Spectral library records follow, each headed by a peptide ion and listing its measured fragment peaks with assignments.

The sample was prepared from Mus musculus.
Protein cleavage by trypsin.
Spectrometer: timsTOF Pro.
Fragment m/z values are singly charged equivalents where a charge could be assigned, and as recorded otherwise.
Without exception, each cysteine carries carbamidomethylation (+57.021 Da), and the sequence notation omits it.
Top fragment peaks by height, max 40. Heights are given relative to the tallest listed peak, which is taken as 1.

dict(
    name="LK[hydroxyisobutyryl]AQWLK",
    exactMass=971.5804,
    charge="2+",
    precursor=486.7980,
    mass=[260.1972, 286.1802, 300.2301, 311.2000, 328.2208, 384.2094, 388.2355, 421.7200, 430.2541, 430.7550, 446.2774, 478.7500, 481.7893, 552.2672, 556.3113, 587.3376, 645.3703, 647.3883, 674.6424, 678.3599, 685.4044, 691.2413, 712.6541, 713.3993, 745.3867, 748.3948, 798.4830, 826.4872, 859.5070, 954.5798, 972.5895, 1068.4756, 1146.6398],
    I=[0.02, 0.01, 0.01, 0.02, 0.07, 0.01, 0.01, 0.01, 0.02, 0.02, 0.02, 0.01, 0.01, 0.01, 0.01, 0.01, 0.50, 0.03, 0.01, 0.01, 0.02, 0.01, 0.02, 0.09, 0.02, 0.01, 0.02, 0.05, 0.19, 0.05, 1.00, 0.03, 0.01],
    assignment=["y2", "", "a2", "b2-NH3", "b2", "", "", "", "y6^2+", "", "y3", "", "", "", "", "", "y5", "", "", "", "a5", "", "", "b5", "", "", "a6", "b6", "y6", "", "parent", "", ""]
)
Confidence: 0.85